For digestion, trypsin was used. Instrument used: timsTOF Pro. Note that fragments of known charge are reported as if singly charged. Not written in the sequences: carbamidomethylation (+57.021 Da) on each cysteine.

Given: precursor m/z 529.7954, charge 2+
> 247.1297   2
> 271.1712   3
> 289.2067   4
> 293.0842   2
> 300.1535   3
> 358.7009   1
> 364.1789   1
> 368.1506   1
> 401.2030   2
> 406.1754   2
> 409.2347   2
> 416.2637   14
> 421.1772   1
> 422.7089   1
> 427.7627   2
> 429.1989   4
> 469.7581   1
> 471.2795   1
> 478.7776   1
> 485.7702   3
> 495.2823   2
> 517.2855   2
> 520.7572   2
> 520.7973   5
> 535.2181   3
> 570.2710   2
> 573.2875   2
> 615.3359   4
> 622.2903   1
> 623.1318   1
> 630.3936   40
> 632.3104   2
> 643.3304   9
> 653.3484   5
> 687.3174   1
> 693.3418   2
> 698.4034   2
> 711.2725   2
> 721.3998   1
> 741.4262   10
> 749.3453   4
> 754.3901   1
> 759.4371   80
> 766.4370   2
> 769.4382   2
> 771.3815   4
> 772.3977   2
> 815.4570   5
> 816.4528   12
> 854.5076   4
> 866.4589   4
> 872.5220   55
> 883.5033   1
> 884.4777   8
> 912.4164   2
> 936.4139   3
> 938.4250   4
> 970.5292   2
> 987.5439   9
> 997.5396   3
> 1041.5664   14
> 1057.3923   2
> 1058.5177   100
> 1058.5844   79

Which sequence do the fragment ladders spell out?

Charge 2+ and m/z 529.7954 put the neutral mass of the precursor at 1057.576 Da.

y series, read from the C-terminus, starting from water plus a proton (19.018):
y 416.2637: +397.2459 = an unassigned stretch
y 630.3936: +214.1299 = a gap that could be L/I + T
y 759.4371: +129.0435 = E
y 872.5220: +113.0849 = L/I
y 987.5439: +115.0219 = D
Final y -> MH+: 71.04 = A

b series, N-terminal residue first, counted from a proton (1.007):
b 300.1535: +299.1462 = a gap that could be L/I + W
b 429.1989: +129.0454 = E
b 643.3304: +214.1315 = a gap that could be L/I + T
b 771.3815: +128.0511 = Q
b 884.4777: +113.0962 = L/I
From the final b ion to the whole peptide (MH+ minus water): 156.10 = R

So far the sequence reads ADLE[gap 214.1315]QLR, with masses in place of the unread parts. Read L as L or I.

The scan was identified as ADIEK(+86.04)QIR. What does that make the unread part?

214.1315: K(+86.04), 214.132 by calculation
The whole peptide comes to 1057.577 Da, against 1057.576 measured.

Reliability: 0.90
Peaks accounted for: 300.1535 (b(3)), 401.2030 (a(4)), 416.2637 (y(3)), 427.7627 (y(6)-H2O²⁺), 429.1989 (b(4)), 485.7702 (y(7)-NH3²⁺), 520.7973 (parent-H2O²⁺), 615.3359 (a(5)), 630.3936 (y(4)), 643.3304 (b(5)), 741.4262 (y(5)-H2O), 759.4371 (y(5)), 771.3815 (b(6)), 854.5076 (y(6)-H2O), 866.4589 (b(7)-H2O), 872.5220 (y(6)), 884.4777 (b(7)), 970.5292 (y(7)-NH3), 987.5439 (y(7)), 1058.5844 (parent)